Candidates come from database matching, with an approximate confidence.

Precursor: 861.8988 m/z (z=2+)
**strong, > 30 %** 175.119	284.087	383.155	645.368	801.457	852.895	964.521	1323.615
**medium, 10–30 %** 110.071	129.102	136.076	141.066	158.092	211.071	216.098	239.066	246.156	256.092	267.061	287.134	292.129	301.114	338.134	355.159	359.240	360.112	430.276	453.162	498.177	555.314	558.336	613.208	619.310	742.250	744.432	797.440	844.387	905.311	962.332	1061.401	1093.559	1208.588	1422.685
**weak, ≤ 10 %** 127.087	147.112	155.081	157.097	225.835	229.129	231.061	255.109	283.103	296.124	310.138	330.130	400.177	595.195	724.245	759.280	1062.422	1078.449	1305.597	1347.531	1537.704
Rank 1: QD(+57.02)VDDEYGVSQALAR
Estimated probability: 0.70
Measured neutral mass: 1721.783 Da
Annotation: 801.457: y8; 645.368: y6; 284.087: b2-NH3; 852.895: precursor-H2O²⁺; 964.521: y9; 1323.615: y12; 175.119: y1; 383.155: b3-NH3; 742.250: b6-NH3; 1093.559: y10; 1208.588: y11; 246.156: y2; 129.102: int GV-CO; 301.114: b2; 430.276: y4; 1422.685: y13; 744.432: y7; 613.208: b5-NH3; 136.076: immonium Y; 359.240: y3; 158.092: y1-NH3; 558.336: y5; 287.134: int SQA; 1061.401: b9-NH3; 905.311: b7-NH3; 498.177: b4-NH3; 216.098: int SQ; 962.332: b8-NH3; 283.103: b2-H2O; 330.130: int VDD; 231.061: int DD; 1347.531: b12-NH3; 759.280: b6; 229.129: y2-NH3; 1305.597: y12-H2O; 157.097: int GV

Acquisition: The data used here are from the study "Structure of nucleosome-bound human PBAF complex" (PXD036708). The sample is from Homo sapiens. Structural study of the recombinant 13-subunit human PBAF chromatin remodeling complex bound to an in vitro acetylated nucleosome in the ADP-BeF3 state. Cross-linking mass spectrometry of the PBAF-nucleosome complex supported cryo-EM model building; the three runs are repeat injections of one cross-linked sample. Experimental condition: strain: Expi293F; material: purified recombinant PBAF complex bound to acetylated nucleosome; treatment: DSS cross-linking with ADP-BeF3. Enzyme used for proteolysis: trypsin. Fragmentation was carried out by HCD, with Q Exactive as the instrument.